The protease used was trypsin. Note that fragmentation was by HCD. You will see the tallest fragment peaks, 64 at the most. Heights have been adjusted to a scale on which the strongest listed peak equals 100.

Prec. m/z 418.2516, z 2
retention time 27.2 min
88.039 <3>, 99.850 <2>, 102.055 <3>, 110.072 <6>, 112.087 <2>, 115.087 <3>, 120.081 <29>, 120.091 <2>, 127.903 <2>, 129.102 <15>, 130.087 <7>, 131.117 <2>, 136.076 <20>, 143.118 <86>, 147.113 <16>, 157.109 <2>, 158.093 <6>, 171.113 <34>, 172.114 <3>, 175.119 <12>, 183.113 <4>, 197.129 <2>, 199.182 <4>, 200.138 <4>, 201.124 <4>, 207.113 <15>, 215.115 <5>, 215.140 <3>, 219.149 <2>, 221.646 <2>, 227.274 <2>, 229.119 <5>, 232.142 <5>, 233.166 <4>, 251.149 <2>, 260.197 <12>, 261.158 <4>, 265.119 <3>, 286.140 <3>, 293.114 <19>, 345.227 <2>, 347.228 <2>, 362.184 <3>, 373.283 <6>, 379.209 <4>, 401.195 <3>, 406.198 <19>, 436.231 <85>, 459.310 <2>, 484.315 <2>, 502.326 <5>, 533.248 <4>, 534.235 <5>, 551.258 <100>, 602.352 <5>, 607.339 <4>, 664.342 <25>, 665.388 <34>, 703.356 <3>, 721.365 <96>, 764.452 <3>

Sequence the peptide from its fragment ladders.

The precursor at m/z 418.2516 with charge 2+ has a neutral mass of 834.489 Da.

We read the y series from the C-terminus, starting from water plus a proton (19.018):
y1 147.113: +128.095 = K
y2 260.197: +113.084 = L/I
y3 373.283: +113.086 = L/I
y4 502.326: +129.043 = E
y5 665.388: +163.062 = Y
y6 764.452: +99.064 = V
From the last y ion to the intact peptide (MH+): 71.04 = A

With a calculated mass of 834.485 Da, AVYELLK is the matched peptide. Note that the steps do not separate L from I.

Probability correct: 0.99
Marked peaks: immonium E at 102.055, y1-H2O at 129.102, y1-NH3 at 130.087, immonium Y at 136.076, a2 at 143.118, y1 at 147.113, b2 at 171.113, y2 at 260.197, y3 at 373.283, internal YEL at 406.198, y4-H2O at 484.315, y4 at 502.326, y5 at 665.388, y6 at 764.452